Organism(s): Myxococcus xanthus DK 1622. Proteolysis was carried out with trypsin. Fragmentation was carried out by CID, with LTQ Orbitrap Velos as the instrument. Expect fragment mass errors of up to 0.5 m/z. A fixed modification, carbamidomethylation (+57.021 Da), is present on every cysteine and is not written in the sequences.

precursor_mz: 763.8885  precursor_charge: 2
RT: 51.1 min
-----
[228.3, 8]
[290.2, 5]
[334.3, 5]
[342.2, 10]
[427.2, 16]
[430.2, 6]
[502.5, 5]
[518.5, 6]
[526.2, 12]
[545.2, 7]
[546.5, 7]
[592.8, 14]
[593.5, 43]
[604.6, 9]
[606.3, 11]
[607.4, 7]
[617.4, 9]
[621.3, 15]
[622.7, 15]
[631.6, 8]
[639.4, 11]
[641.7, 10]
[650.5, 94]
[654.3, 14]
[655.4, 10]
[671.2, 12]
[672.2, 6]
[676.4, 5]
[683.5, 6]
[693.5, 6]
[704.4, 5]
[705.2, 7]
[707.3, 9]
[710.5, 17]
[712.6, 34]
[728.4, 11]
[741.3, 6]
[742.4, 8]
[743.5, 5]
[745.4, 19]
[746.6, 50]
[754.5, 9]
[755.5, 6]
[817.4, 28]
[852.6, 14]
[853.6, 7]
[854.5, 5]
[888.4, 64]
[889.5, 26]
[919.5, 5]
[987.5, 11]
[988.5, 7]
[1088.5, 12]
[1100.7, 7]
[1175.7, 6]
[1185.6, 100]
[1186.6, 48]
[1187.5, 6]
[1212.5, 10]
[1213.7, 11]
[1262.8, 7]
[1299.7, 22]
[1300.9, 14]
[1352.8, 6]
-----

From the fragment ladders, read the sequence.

For precursor m/z 763.8885 and charge 2+: neutral mass 1525.762 Da.

Take water plus a proton (19.018) as the start and read the y series from the C-terminus:
y2 290.2: +271.2 = maybe D + R; order not shown
y3 427.2: +137.0 = H
y4 526.2: +99.0 = V
y5 654.3: +128.1 = K/Q
y6 817.4: +163.1 = Y
y7 888.4: +71.0 = A
y8 987.5: +99.1 = V
y9 1088.5: +101.0 = T
y10 1185.6: +97.1 = P
y11 1299.7: +114.1 = N
Last y -> MH+ (whole peptide): 227.1 = maybe A + R, or K/Q + V, or L/I + N; order not shown

b ladder, read from the N-terminal end, beginning with a proton (1.007):
b2 228.3: +227.3 = maybe A + R, or K/Q + V, or L/I + N; order not shown
b3 342.2: +113.9 = N
b(n) 639.4: +297.2 = maybe C(+57.02) + H; order not shown
b(n) 710.5: +71.1 = A
b(n) 1100.7: +390.2 = an unread stretch
b(n) 1352.8: +252.1 = maybe D + H; order not shown
Beyond the last b ion, up to the whole peptide (MH+, less water): 156.0 = R

From b 1352.8, y 290.2 and the neutral mass: 115.2 = D

Reading, N- to C-terminus: [gap 227.3]NPTVAY(K/Q)VHDR (unresolved stretches are given as masses).

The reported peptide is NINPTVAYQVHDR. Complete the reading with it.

227.3 = NI (calculated 227.127)
Total: 1525.764 Da calculated, 1525.762 Da from the precursor.

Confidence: 99%
Labelled peaks: 290.2 is y(2); 427.2 is y(3); 526.2 is y(4); 654.3 is y(5); 817.4 is y(6); 888.4 is y(7); 987.5 is y(8); 1088.5 is y(9); 1185.6 is y(10); 593.5 is y(10)^2; 1299.7 is y(11); 650.5 is y(11)^2; 707.3 is y(12)^2; 228.3 is b(2); 342.2 is b(3); 639.4 is b(6); 710.5 is b(7); 1100.7 is b(10); 1352.8 is b(12); 621.3 is b(6)-18; 889.5 is y(7)+i; 988.5 is y(8)+i; 1186.6 is y(10)+i; 1300.9 is y(11)+i